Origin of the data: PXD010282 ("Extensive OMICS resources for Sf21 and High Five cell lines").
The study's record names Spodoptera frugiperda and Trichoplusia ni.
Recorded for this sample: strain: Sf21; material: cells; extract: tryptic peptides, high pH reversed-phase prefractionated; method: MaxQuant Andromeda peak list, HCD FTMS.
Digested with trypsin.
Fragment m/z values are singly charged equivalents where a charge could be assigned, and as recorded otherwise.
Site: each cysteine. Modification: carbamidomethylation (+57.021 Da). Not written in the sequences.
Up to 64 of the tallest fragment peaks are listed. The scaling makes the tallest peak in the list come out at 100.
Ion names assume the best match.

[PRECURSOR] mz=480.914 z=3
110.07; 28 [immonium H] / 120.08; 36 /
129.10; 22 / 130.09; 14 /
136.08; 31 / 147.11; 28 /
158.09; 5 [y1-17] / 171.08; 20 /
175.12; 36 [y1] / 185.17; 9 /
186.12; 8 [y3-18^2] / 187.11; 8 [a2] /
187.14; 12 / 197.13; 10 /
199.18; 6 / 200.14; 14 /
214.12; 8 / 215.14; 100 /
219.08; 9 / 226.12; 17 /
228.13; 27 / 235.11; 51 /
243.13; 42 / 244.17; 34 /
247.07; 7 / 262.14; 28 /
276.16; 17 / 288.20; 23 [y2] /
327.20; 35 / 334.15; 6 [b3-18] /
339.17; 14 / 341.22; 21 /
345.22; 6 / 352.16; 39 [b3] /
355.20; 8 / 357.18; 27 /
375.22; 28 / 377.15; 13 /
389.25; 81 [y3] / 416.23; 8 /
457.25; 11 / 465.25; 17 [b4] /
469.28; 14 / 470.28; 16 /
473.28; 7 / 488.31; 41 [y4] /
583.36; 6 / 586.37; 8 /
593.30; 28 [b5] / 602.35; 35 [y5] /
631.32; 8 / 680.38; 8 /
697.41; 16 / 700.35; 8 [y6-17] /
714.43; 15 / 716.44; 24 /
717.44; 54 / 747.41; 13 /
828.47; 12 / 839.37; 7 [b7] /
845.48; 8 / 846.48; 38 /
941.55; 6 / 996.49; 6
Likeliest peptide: DVHLQMDNVTIR, almost certain, 99%
Chemical formula: C60H101N19O20S | Calculated monoisotopic mass: 1439.7191 Da | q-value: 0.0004 | Observed mass: 1439.720 Da | Order not fixed by the main ion series: D1-H3, M6-D7